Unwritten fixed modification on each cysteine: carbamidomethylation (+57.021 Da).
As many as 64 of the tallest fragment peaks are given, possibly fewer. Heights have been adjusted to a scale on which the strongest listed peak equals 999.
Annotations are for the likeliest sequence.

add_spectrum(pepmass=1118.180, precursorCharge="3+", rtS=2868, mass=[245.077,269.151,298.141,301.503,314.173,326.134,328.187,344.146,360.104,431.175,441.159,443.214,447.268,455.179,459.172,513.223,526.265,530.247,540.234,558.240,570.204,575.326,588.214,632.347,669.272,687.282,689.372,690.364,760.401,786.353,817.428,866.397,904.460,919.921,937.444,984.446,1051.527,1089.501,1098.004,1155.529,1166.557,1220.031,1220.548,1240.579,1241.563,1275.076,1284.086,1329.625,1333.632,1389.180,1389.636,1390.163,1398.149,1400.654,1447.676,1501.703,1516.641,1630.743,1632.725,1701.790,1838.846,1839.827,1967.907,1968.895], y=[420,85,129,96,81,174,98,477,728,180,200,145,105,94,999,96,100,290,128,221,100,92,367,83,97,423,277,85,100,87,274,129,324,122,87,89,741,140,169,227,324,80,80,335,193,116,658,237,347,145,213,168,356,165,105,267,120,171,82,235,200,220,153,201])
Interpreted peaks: y4 (447.268); y6 +GA (575.326); y7 +G (632.347); y8 +G (689.372); y9 +A (760.401); y10 +G (817.428); y11 +S (904.460); y12 +F (1051.527); y12^2+ (526.265); y13 +D (1166.557); y14 +Y (1329.625); y15 +A (1400.654); y16 +T (1501.703); y17 +E (1630.743); y18 +A (1701.790); y19 +H (1838.846); y19^2+ (919.921); y20 +E (1967.907); y20^2+ (984.446); y22^2+ +QV (1098.004); y23^2+ +D (1155.529); y25^2+ +GI (1240.579); y26^2+ +S (1284.086); y27^2+ +V (1333.632); y28^2+ +E (1398.149); y29^2+ +V (1447.676); b3 +VDE (344.146); b4 +D (459.172); b5 +V (558.240); b6 +E (687.282); b7 +V (786.353); y22-NH3^2+ (1089.501); y26-H2O^2+ (1275.076); y28-NH3^2+ (1389.636); b3-H2O (326.134); b4-H2O (441.159); b5-H2O (540.234); b6-H2O (669.272); b31-H2O^2+ (1516.641); a4 (431.175); a5 (530.247); internal DE (245.077); internal VEV (328.187); internal DED (360.104); internal DVEV (443.214); y20 M+1 (1968.895)
Hits:
* VDEDVEVSGIDQVEHAETAYDFSGAGGGAGSRK (0.99)
Mods: none
Molecular formula: C140H214N40O56
Theoretical neutral mass: 3351.5127 Da
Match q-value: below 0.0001
From protein: Ammonium transporter (OGH68_26500, A0ABY6IFH4)
Position in protein: 400-432
Organism: Streptomyces peucetius
Residues whose order the peaks leave open: V1-E3, G9-I10, Q12-V13, G28-A29, G30-K33

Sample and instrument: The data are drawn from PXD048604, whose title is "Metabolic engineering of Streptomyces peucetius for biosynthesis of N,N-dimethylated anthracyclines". Taxon: Streptomyces peucetius subsp. caesius. The digesting enzyme was trypsin. Recorded with HCD fragmentation (instrument: Q Exactive HF).